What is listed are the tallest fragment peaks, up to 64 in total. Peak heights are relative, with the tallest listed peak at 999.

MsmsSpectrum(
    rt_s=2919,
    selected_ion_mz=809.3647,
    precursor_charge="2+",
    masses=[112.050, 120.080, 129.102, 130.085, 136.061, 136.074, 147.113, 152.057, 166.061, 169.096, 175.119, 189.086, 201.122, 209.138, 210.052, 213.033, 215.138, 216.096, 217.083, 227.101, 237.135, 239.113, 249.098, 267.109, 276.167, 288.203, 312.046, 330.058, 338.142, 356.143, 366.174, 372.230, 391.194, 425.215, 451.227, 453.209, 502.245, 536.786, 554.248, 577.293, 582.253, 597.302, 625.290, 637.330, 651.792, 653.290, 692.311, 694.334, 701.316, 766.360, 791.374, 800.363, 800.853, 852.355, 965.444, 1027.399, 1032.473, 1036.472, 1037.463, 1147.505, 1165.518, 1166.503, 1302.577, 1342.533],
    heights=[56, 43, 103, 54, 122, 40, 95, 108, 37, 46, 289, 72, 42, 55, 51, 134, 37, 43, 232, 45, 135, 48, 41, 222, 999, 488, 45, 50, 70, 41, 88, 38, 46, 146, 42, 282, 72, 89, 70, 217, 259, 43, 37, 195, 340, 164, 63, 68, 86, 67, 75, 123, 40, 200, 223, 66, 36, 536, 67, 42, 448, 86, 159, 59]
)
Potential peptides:
- SEVHEALC(cam)DSVDTR	very strong, 99%
Modified residues: carbamidomethylation on C8
Calculated mass: 1616.7100 Da
Mass error: +3.0 ppm
Matched intensity: 64%
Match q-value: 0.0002
Measured neutral mass: 1616.715 Da
Peak annotations:
mz,ion
175.119,y1
189.086,a2
209.138,int(VH-CO)
217.083,b2
237.135,int(VH)
239.113,int(HE-CO)
249.098,int(HE-H2O)
267.109,int(HE)
276.167,y2
391.194,y3
425.215,a4
451.227,int(HEAL)
453.209,b4
577.293,y5
582.253,b5
651.792,y11++
653.290,b6
800.363,parent-H2O++
800.853,parent-NH3++
852.355,y7
965.444,y8
1036.472,y9
1147.505,y10-H2O
1165.518,y10
1302.577,y11

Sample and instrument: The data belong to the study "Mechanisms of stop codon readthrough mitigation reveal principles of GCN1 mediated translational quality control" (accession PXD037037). Species in the dataset: Caenorhabditis elegans and Homo sapiens. Peptides were generated by digestion with trypsin. Measured on Q Exactive HF (HCD).